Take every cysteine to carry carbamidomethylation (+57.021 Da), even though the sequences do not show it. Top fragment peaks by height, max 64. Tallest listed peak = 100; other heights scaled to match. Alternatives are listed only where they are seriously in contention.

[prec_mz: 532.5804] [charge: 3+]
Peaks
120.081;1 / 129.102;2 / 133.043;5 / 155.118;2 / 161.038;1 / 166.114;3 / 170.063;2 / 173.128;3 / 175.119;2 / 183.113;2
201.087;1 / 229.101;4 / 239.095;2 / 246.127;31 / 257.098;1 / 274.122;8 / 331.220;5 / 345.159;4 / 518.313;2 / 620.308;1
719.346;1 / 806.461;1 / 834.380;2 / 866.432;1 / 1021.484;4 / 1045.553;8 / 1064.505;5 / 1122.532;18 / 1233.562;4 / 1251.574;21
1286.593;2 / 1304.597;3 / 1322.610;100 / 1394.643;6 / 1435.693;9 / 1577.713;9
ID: CLAETSVCGATDRR
Confidence: secure
Modified residues: only the fixed ones
Calculated mass: 1594.7192 Da
Precursor mass error: +0.1 ppm
Matched intensity: 79%
Bonds covered: 7 of 13
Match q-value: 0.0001
Source protein: PDZ domain-containing protein 8 (PDZD8, Q8NEN9)
Protein positions: 884-897
Taxon: Homo sapiens
Observed mass: 1594.719 Da
Assignments:
  175.119 y1
  331.220 y2
  166.114 y2 2+
  1021.484 y9
  1122.532 y10
  1251.574 y11
  1322.610 y12
  1435.693 y13
  274.122 b2
  345.159 b3
  1233.562 y11-H2O
  1304.597 y12-H2O
  133.043 a1
  246.127 a2
  201.087 internal AE

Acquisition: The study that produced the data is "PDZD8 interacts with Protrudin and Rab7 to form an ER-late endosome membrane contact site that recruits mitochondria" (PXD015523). Origin (species): Homo sapiens. Sample conditions: strain: HCT116; material: cells; treatment: DSP crosslinking; extract: immunoprecipitation, on-bead tryptic digest. Cleaved with trypsin. Mass spectrometer used: Q Exactive Plus. Fragments with a clear isotope pattern were recalculated as singly charged ions.